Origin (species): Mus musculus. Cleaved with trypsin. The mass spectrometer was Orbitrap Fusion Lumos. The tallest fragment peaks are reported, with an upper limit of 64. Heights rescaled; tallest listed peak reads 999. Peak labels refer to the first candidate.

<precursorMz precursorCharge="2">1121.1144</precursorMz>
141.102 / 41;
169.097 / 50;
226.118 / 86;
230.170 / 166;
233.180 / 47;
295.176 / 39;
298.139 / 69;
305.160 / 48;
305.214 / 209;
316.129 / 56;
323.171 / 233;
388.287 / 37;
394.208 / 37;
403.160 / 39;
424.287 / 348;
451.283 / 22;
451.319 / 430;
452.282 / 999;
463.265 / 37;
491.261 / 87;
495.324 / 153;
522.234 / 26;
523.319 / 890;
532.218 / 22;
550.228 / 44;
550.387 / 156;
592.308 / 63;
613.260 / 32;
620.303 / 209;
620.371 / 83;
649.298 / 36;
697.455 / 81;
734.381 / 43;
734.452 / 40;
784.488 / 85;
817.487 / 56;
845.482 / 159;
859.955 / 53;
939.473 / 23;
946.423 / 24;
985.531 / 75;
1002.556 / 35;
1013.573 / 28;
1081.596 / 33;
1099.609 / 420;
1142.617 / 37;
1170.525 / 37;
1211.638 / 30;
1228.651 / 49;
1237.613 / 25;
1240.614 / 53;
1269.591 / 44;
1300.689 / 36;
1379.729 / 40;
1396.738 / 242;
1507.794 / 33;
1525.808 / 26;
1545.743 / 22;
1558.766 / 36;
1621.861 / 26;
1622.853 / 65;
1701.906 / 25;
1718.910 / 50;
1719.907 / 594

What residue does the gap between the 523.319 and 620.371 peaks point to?
Gap: 97.052 | Match: proline (P) | Residue mass: 97.053

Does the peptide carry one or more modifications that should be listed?
Yes, record a TMTpro tag on the N-terminus, dioxidation on W10 and a TMTpro tag on K14.

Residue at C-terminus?
Lysine, symbol K.

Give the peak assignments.
int(AP-CO) 141.10 | int(AP) 169.10 | int(PQ) 226.12 | int(PAE) 298.14 | intact tag 305.21 | int(PW[+31.9898]) 316.13 | int(PPQ) 323.17 | int(APPQ) 394.21 | int(PW[+31.9898]S) 403.16 | a1 424.29 | y1 451.32 | b1 452.28 | int(PPQPA) 491.26 | a2 495.32 | b2 523.32 | int(PW[+31.9898]SF) 550.23 | y2 550.39 | int(PAEPW[+31.9898]) 613.26 | int(PPQPAE) 620.30 | b3 620.37 | int(PW[+31.9898]SFV) 649.30 | y3 697.46 | y4 784.49 | a5 817.49 | b5 845.48 | y12++ 859.96 | y5-NH3 985.53 | y5 1002.56 | b7 1013.57 | y6-H2O 1081.60 | y6 1099.61 | b8 1142.62 | y7 1228.65 | y9 1396.74 | y11 1621.86 | y12 1718.91

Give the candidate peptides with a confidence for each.
[+304.2071]-FAPPQPAEPW[+31.9898]SFVK[+304.2071]
Certainty: probable